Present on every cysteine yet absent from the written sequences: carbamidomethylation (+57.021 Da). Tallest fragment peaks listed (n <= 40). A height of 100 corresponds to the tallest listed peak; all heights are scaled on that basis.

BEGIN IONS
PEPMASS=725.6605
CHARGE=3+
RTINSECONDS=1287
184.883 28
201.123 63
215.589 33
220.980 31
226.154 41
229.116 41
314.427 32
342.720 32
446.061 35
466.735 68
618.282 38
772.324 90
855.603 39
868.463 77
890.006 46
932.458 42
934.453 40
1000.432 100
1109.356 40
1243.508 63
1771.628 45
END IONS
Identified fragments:
m/z 932.458: y8
m/z 466.735: y8 2+
m/z 772.324: b6
m/z 1000.432: b8 +ID
m/z 1243.508: b10 +EN
m/z 868.463: y8-CH4SO
Rank 1: ENRENEIDENPAM[+15.9949]ADRQK (low, 60%)
Precursor neutral mass: 2173.960 Da

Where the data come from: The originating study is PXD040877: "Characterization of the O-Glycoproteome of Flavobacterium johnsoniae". The sample was taken from Flavobacterium johnsoniae UW101. Conditions of this sample: strain: UW101; extract: SDS-PAGE gel bands, trypsin digest. Enzyme used for proteolysis: trypsin. The experiment used Orbitrap Fusion Lumos as its mass spectrometer.